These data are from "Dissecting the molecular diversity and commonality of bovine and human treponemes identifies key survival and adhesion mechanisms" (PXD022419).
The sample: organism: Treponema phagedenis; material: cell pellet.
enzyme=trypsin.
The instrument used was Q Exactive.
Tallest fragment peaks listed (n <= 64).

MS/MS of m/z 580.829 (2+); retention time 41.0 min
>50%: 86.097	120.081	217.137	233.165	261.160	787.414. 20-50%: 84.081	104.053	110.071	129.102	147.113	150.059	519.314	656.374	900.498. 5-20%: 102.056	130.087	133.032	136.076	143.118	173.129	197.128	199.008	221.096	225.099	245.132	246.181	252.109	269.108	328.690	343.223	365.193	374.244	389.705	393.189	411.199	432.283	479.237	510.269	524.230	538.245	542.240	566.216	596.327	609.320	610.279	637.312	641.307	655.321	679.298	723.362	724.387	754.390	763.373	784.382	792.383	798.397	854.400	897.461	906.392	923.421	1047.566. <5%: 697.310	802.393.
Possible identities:
#1 LFLMHSSVVK (confidence 99%)
Modifications: none
Molecular formula: C54H89N13O13S
Theoretical neutral mass: 1159.6424 Da
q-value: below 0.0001
From protein: Isoleucine--tRNA ligase (ileS, A0AAE6ITW3)
Precursor neutral mass: 1159.643 Da
Residues the ladder does not order: S7-V8
Annotated peaks:
- Imm-L/I, 86.10
- a2, 233.17
- LM-CO internal, 217.14
- Imm-F, 120.08
- b2, 261.16
- y7, 787.41
- y8, 900.50
- y6, 656.37
- Imm-M, 104.05
- Imm-H, 110.07
- y1, 147.11
- y5, 519.31
- Imm-K-NH3, 84.08
- y1-H2O, 129.10
- y1-NH3, 130.09
- y9, 1047.57
- LM internal, 245.13
- y6++, 328.69
- MH internal, 269.11
- y2, 246.18
- b6++, 365.19
- b3, 374.24
- b8-H2O, 897.46
- y4, 432.28
- HSSV internal, 411.20
- b7-H2O, 798.40
- HS internal, 225.10